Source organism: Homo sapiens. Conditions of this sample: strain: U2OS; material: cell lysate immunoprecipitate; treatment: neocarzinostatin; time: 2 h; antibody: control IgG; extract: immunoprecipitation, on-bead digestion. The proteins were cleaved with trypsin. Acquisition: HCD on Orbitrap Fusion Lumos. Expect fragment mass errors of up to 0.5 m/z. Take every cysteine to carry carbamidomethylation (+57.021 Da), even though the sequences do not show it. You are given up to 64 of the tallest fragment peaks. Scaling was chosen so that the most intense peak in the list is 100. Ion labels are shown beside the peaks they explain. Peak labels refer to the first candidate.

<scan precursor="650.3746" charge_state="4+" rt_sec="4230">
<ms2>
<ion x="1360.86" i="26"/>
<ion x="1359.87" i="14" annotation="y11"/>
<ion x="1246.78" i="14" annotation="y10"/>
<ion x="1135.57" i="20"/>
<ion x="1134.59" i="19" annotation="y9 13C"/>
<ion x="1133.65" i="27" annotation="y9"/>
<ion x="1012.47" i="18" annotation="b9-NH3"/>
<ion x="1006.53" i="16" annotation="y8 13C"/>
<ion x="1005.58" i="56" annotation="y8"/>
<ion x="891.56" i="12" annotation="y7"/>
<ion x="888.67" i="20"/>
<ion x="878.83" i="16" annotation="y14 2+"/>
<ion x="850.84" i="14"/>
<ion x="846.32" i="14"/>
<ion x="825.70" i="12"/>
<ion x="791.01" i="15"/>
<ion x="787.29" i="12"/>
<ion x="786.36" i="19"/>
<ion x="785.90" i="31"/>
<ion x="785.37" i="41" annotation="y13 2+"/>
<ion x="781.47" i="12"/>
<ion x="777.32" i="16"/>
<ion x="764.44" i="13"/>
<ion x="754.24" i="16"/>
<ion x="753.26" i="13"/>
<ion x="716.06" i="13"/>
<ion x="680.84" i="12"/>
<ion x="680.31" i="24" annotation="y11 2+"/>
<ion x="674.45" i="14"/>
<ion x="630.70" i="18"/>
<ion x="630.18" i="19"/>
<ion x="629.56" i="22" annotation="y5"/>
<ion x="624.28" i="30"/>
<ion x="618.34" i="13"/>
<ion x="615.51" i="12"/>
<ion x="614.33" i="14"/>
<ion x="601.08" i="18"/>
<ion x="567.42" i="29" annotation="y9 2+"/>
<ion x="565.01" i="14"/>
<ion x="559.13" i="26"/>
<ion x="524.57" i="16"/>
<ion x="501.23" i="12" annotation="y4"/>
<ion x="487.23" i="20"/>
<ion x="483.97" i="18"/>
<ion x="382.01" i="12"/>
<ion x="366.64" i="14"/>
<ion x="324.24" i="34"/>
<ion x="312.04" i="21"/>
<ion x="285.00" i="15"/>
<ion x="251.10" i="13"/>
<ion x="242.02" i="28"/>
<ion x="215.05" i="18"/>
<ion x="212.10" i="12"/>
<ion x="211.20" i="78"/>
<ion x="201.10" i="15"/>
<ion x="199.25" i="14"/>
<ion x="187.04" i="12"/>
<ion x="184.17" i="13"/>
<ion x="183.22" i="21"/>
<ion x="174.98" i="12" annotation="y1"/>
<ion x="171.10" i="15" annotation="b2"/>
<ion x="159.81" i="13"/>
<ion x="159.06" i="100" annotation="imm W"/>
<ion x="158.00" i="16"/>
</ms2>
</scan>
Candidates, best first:
* VAKLDTSQWPLLLKNFDKLNVR, 0.99
Modifications: none; Molecular formula: C120H196N32O32; Precursor error: -0.0 ppm; Protein match: H/ACA ribonucleoprotein complex subunit DKC1 (DKC1, O60832); Position in protein: 44-65; Organism: Homo sapiens; Residues the ladder does not order: V1-A2, K3-Q8, P10-L11, F16-D17, L19-V21